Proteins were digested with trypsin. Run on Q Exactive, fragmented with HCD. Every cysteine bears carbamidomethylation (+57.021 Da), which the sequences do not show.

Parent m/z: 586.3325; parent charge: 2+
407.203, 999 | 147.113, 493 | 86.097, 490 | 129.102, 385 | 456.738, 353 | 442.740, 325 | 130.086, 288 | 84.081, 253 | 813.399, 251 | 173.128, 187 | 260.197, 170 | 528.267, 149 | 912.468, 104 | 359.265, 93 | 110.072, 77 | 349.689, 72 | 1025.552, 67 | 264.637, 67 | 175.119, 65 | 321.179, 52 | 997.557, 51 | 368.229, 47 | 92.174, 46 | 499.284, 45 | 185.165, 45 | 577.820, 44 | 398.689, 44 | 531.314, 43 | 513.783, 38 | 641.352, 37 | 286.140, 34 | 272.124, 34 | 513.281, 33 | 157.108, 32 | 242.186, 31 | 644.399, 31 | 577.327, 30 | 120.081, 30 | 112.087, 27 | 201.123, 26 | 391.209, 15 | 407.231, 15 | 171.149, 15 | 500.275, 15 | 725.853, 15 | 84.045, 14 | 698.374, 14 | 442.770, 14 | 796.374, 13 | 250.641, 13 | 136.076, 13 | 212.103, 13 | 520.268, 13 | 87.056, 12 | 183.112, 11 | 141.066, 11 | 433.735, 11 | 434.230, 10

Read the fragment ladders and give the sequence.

Converting the precursor at m/z 586.3325 (2+) to neutral mass gives 1170.650 Da.

The y-ion series, read from the C-terminus, with a start of 19.018 (water plus a proton):
y1 147.113: +128.095 = K
y2 260.197: +113.084 = L/I
y3 359.265: +99.068 = V
y5 531.314: +172.049 = a mass that would fit D + G
y6 644.399: +113.085 = L/I
The gap from the last y ion to the whole peptide (MH+) is 527.26, which corresponds to a gap, left open

b series, N-terminal residue first, counted from a proton (1.007):
b(n) 391.209: +390.202 = a gap, left open
b(n) 528.267: +137.058 = H
b(n) 641.352: +113.085 = L/I
b(n) 698.374: +57.022 = G
b(n) 813.399: +115.025 = D
b(n) 912.468: +99.069 = V
b(n) 1025.552: +113.084 = L/I
Mass difference, last b ion to MH+ minus H2O: 128.10 = K

Combined: {390.202}HLGDVLK. These steps give only the mass of each gap. Leu and Ile weigh the same, so both are written L.

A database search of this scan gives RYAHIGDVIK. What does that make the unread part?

390.202: RYA, 390.202 by calculation
The whole peptide comes to 1170.651 Da, against 1170.650 measured.

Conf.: 99%
Peak identities:
147.11 → y1 +K
260.20 → y2 +I
359.27 → y3 +V
531.31 → y5 +GD
644.40 → y6 +I
391.21 → b3 +RYA
528.27 → b4 +H
641.35 → b5 +I
321.18 → b5²⁺
698.37 → b6 +G
349.69 → b6²⁺
813.40 → b7 +D
407.20 → b7²⁺
912.47 → b8 +V
456.74 → b8²⁺
1025.55 → b9 +I
513.28 → b9²⁺
129.10 → y1-H2O
130.09 → y1-NH3
242.19 → y2-H2O
796.37 → b7-NH3
398.69 → b7-NH3²⁺
500.28 → a4
997.56 → a9
577.33 → precursor-H2O²⁺
577.82 → precursor-NH3²⁺
272.12 → int. GDV
286.14 → int. IGD
84.08 → immonium K-NH3
86.10 → immonium L/I
110.07 → immonium H
112.09 → immonium R-NH3
136.08 → immonium Y
513.78 → b9²⁺ isotope